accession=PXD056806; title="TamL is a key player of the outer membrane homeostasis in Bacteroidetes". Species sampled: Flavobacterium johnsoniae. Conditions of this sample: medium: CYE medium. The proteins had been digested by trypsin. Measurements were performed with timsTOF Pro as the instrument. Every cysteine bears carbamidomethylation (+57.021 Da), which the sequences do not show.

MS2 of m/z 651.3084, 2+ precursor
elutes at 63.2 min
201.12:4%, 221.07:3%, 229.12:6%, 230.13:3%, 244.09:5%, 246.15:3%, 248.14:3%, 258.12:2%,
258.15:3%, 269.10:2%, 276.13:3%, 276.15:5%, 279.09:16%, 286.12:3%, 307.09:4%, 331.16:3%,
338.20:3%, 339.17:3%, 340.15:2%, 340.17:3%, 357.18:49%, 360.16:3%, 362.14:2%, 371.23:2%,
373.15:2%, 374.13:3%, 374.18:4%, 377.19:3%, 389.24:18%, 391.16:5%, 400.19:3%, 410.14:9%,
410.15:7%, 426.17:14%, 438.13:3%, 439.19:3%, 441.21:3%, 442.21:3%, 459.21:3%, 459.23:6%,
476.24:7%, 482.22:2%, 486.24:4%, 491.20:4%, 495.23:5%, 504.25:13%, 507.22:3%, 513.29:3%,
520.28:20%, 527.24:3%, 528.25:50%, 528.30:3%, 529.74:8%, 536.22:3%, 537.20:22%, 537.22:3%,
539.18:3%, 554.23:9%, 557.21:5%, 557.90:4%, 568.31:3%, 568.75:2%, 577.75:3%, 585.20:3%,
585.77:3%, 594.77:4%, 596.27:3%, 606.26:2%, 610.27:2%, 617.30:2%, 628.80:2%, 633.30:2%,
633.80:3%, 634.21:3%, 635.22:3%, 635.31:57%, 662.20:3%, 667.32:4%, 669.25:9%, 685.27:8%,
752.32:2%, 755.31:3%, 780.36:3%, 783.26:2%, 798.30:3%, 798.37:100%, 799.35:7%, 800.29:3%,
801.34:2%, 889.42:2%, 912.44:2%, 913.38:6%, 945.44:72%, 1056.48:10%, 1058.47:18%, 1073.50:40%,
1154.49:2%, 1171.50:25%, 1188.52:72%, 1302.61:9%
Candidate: IDQFYDMIEK (0.99)
Modifications: none
Elemental formula: C59H88N12O19S
Mass error: +1.0 ppm
Bond coverage: 8 of 9
Precursor neutral mass: 1300.602 Da
Order not shown by the fragments: E9-K10
Assignments:
276.15 → y2
389.24 → y3
520.28 → y4
635.31 → y5
798.37 → y6
945.44 → y7
1073.50 → y8
1188.52 → y9
594.77 → y9(2+)
229.12 → b2
357.18 → b3
504.25 → b4
667.32 → b5
913.38 → b7
258.15 → y2-H2O
371.23 → y3-H2O
617.30 → y5-H2O
780.36 → y6-H2O
1056.48 → y8-NH3
528.25 → y8-H2O(2+)
1171.50 → y9-NH3
585.77 → y9-H2O(2+)
340.15 → b3-NH3
486.24 → b4-H2O
244.09 → DQ internal
276.13 → QF internal
360.16 → DMI internal
374.18 → MIE internal
391.16 → DQF internal
410.14 → YDM internal
426.17 → FYD internal
554.23 → DQFY internal
557.21 → FYDM internal